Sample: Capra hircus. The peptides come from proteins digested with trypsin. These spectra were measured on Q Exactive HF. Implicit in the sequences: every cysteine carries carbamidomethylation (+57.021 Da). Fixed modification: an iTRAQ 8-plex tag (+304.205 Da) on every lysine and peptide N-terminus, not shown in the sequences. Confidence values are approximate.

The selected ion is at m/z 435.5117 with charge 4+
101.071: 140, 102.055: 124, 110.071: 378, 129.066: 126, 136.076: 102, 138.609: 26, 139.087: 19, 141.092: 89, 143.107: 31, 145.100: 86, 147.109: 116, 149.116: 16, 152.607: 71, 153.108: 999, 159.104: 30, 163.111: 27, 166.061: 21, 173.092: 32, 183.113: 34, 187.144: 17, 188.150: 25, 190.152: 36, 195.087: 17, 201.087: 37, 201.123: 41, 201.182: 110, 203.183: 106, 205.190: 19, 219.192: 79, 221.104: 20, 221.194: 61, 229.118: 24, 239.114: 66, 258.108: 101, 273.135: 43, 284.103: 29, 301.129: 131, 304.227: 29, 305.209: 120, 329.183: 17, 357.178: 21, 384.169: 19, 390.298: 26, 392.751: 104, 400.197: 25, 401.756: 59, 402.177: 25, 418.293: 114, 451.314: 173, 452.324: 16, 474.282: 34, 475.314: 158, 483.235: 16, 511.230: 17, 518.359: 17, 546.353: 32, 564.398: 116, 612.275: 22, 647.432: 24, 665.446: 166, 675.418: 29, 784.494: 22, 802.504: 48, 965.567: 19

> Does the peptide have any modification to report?
None to report.

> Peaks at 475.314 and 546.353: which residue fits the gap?
The match is alanine (A): gap 71.039, residue mass 71.037.

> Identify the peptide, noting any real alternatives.
LGAEVYHTLK, probability 99%

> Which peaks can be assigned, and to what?
110.07 H immonium, 451.31 y(1), 665.45 y(3), 475.31 b(2), 102.06 E immonium, 305.21 whole tag, 564.40 y(2), 418.29 b(1), 392.75 y(4)-H2O^2+, 136.08 Y immonium, 258.11 int GAE, 401.76 y(4)^2+, 802.50 y(4), 474.28 y(5)-H2O^2+, 546.35 b(3), 390.30 a(1), 402.18 int YHT, 400.20 int VYH, 647.43 y(3)-H2O, 784.49 y(4)-H2O, 965.57 y(5), 518.36 a(3)

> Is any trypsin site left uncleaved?
No site was missed.

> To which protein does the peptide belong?
phosphopyruvate hydratase (A0A8C2QQY2), residues 266 to 275 (other genes whose proteins hold it: 4).